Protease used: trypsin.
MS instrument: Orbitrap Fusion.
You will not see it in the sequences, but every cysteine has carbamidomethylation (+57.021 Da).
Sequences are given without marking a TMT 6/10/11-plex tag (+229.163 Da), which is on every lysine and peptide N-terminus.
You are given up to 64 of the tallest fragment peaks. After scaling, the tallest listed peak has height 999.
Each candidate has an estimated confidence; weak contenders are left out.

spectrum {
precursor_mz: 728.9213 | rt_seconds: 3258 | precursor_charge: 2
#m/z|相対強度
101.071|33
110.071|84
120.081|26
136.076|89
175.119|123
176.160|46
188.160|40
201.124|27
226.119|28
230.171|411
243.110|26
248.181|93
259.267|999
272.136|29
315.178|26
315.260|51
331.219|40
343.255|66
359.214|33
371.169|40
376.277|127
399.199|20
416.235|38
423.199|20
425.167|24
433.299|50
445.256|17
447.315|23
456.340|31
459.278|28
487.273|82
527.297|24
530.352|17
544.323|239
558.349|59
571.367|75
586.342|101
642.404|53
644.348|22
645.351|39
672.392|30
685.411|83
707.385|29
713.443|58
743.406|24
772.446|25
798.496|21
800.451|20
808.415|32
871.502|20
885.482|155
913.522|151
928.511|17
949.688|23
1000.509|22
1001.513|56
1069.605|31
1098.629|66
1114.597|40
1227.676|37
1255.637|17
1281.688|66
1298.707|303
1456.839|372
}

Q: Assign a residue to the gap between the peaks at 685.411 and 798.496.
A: The difference is 113.085, which corresponds to leucine or isoleucine (L/I), residue mass 113.084.

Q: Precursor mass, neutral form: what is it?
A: From (m/z − 1.00728) × 2 we get 1455.828 Da.

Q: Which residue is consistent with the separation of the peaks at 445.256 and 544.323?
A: Gap: 99.067 | Match: valine (V) | Residue mass: 99.068

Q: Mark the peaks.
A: y1+ (175.119), y4+ (445.256), y5+ (544.323), y8+ (871.502), y11+ (1098.629), b1+ (359.214), b2+ (416.235), b3+ (487.273), b4+ (586.342), b5+ (685.411), b6+ (798.496), b7+ (913.522), b9+ (1069.605), y2-NH3+ (272.136), y5-NH3+ (527.297), a1+ (331.219), a3+ (459.278), a4+ (558.349), precursor+ (1456.839), whole tag (230.171)

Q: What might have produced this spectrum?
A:
- EGAVVIDVGVNR (very strong, 99%)

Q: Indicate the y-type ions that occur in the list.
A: y1, y4, y5, y8 and y11.

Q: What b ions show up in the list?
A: b1, b2, b3, b4, b5, b6, b7 and b9.

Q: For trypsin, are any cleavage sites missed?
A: Zero missed sites.

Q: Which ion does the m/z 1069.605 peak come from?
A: The signal at m/z 1069.605 corresponds to b9+, namely the first 9 residues (EGAVVIDVG), charge 1+.